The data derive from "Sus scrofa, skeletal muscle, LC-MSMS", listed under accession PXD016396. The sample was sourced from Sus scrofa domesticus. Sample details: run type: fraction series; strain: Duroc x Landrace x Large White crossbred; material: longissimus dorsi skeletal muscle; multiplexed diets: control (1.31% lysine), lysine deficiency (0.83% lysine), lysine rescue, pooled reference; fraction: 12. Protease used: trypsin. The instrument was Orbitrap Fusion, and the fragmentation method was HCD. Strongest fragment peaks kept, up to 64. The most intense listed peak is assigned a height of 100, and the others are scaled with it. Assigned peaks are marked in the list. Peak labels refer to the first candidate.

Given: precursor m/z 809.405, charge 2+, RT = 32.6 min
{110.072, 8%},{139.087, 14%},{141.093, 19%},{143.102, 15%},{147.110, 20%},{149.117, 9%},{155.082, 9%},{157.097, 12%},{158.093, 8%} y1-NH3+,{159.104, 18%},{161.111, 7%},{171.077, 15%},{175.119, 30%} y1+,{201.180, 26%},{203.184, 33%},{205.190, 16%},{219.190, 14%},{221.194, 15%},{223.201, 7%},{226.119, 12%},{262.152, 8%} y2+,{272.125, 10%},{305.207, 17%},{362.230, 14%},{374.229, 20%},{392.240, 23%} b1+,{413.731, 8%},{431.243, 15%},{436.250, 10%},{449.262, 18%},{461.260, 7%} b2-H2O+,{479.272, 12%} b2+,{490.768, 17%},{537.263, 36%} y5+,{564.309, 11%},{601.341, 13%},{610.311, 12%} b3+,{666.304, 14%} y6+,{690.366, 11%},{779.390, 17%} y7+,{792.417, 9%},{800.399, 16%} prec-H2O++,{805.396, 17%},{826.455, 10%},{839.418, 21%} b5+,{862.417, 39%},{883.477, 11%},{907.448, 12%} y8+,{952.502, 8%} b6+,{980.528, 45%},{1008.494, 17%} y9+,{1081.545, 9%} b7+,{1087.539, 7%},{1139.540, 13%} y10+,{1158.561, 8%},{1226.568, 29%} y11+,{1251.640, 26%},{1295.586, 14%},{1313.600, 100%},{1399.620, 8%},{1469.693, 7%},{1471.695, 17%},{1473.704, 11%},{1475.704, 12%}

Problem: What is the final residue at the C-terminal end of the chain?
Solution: Arginine, written R.

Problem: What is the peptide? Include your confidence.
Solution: [+304.2054]-SSMTQLESSTSR
Estimated confidence: high